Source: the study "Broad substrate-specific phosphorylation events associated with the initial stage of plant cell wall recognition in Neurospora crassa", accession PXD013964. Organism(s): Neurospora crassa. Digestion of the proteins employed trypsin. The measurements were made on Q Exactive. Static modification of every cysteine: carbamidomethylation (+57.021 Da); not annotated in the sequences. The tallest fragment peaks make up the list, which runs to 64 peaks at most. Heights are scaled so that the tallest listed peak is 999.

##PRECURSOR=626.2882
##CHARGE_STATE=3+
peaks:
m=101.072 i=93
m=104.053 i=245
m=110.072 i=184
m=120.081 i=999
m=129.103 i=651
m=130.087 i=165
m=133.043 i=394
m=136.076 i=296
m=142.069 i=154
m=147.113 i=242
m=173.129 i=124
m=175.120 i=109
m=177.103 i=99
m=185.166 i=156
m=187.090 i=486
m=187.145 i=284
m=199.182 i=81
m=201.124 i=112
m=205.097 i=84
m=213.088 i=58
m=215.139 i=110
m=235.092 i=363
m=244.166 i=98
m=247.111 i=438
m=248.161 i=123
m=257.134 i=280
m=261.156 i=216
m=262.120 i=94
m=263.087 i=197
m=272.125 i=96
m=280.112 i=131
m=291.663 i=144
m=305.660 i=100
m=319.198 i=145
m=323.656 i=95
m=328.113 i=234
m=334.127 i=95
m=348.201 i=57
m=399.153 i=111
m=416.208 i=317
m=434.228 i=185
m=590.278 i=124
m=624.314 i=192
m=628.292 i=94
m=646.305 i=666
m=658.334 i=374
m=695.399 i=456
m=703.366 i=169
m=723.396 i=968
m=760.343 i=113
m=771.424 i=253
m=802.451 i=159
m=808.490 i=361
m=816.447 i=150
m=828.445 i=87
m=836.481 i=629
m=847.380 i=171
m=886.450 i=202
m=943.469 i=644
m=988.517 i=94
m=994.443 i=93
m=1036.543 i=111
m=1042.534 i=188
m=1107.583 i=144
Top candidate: SKGFGFVCFSNPDDATK
Match confidence: confident
Not ruled out: -
Modified residues: only the fixed ones | Elemental formula: C83H121N21O27S | Calculated mass: 1875.8461 Da | Bonds covered: 9 of 16 | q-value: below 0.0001 | Protein match: Polyadenylate-binding protein, cytoplasmic and nuclear (pabp-1, Q7S6N6) | Organism: Neurospora crassa | Measured neutral mass: 1875.843 Da | Order taken from the database: S1-F6, V7-C8, P12-D13
Fragment ions: [(120.08, "immonium F"), (129.10, "y1-H2O"), (130.09, "y1-NH3"), (133.04, "immonium C(cam)"), (147.11, "y1"), (248.16, "y2"), (262.12, "internal GFG"), (319.20, "y3"), (323.66, "y6²⁺"), (328.11, "internal PDD"), (399.15, "internal PDDA"), (434.23, "y4"), (624.31, "b6"), (628.29, "y6-H2O"), (646.31, "y6"), (760.34, "y7"), (847.38, "y8"), (994.44, "y9")]